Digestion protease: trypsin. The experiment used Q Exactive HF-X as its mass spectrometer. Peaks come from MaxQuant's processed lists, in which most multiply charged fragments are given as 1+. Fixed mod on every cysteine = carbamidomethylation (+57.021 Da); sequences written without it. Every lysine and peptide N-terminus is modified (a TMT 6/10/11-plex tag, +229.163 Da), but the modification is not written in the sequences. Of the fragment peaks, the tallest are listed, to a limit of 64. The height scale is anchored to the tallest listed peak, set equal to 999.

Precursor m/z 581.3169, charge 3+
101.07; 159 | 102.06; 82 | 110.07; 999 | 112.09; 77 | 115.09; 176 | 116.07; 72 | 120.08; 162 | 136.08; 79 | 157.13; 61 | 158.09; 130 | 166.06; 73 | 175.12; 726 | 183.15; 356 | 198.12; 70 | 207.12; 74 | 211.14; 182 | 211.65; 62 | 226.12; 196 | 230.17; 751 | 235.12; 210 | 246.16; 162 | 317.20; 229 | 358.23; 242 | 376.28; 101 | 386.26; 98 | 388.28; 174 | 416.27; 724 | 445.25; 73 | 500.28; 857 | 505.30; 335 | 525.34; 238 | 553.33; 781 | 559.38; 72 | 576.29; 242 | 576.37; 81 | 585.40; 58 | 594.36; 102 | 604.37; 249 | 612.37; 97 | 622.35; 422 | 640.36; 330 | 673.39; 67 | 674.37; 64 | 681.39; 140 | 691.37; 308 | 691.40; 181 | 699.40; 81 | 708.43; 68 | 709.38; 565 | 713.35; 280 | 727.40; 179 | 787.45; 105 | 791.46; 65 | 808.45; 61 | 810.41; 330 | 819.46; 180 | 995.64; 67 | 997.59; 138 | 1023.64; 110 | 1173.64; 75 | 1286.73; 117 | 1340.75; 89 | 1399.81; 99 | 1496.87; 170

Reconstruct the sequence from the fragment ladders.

With m/z 581.3169 and charge 3+, the precursor has a neutral mass of 1740.929 Da.

From the C-terminus, the y series, with water plus one proton (19.018) as its origin:
y1 175.12: +156.10 = R
y2 246.16: +71.04 = A
y4 445.25: +199.09 = a gap that may be A + Q (this step gives no order)
y5 576.29: +131.04 = M
y6 713.35: +137.06 = H
y7 810.41: +97.06 = P
Remainder from the last y ion to MH+: 931.53 = a gap (residues unknown)

We read the b series from the N-terminus, starting from a proton (1.007):
b1 358.23: +357.22 = Q with the terminal +229.16
b2 505.30: +147.07 = F
b3 604.37: +99.07 = V
b4 691.40: +87.03 = S
b5 819.46: +128.06 = Q

The complement of y 810.41 lies 113.07 from b 819.46: L/I

From these steps alone: QFVSQLPHM(199.09 Da)AR. Leu and Ile weigh the same, so both are written L.

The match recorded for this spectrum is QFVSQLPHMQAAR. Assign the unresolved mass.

The gap of 199.09 is QA, calculated 199.096.
Its calculated mass is 1740.930 Da, and the precursor gives 1740.929.

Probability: 0.99
Ion assignments:
175.12 y1
246.16 y2
445.25 y4
576.29 y5
713.35 y6
810.41 y7
358.23 b1
505.30 b2
604.37 b3
691.40 b4
819.46 b5
158.09 y1-NH3
673.39 b4-H2O
674.37 b4-NH3
576.37 a3
791.46 a5
101.07 immonium Q
110.07 immonium H
112.09 immonium R-NH3
120.08 immonium F
230.17 tag ion